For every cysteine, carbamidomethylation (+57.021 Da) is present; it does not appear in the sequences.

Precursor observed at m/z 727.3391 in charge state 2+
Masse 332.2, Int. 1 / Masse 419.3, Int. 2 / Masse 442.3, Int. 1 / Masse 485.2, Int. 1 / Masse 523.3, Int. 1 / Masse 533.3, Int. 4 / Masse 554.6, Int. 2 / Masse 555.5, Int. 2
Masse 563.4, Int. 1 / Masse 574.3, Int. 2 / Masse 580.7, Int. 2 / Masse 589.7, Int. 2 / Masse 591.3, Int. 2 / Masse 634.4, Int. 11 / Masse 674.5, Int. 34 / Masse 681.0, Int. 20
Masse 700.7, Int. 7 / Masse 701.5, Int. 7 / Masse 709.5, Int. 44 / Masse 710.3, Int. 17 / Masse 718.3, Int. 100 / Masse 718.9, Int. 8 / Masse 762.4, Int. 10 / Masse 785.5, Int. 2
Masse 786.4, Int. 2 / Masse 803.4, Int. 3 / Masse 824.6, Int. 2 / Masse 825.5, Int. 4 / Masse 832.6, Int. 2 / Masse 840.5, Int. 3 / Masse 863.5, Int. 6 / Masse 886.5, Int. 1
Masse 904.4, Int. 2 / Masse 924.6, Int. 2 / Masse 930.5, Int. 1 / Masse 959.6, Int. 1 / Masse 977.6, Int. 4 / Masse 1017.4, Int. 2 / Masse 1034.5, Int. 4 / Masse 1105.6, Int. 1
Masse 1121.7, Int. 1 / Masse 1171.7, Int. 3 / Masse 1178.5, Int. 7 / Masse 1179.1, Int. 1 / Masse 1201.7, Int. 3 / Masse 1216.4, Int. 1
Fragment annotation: {"332.2": "y(2) +FR[+10.0083]", "419.3": "y(3) +S", "533.3": "y(4) +N", "634.4": "y(5) +T", "762.4": "y(7) +GA", "863.5": "y(8) +T", "977.6": "y(9) +N", "1034.5": "y(10) +G", "1178.5": "y(12) +GS", "589.7": "y(12)^2+", "591.3": "b(6)", "574.3": "b(6)-NH3", "803.4": "b(9)-NH3", "904.4": "b(10)-NH3", "718.3": "precursor-H2O^2+"}
Candidates, best first:
#1 QFGSGNTGATNSFR[+10.0083]: 0.99
Modifications: a heavy SILAC label on R14
Elemental formula: C54[13C]6H90N16[15N]4O22
Calculated monoisotopic mass: 1452.6621 Da
Precursor error: +1.0 ppm
Bonds covered: 9 of 13
Source protein: Glycerol-3-phosphate acyltransferase (plsY, A6QGQ6)
Position in protein: 33-46
Species: Staphylococcus aureus
Observed mass: 1452.664 Da

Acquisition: The sample analysed here came from Staphylococcus aureus subsp. aureus str. Newman. Sample conditions: strain: Newman; material: cells; medium: chemically defined medium without methionine; treatment: methionine addition after methionine deprivation; dose: 10 mM methionine. Enzyme: trypsin. Fragment m/z values are accurate only to about 0.5.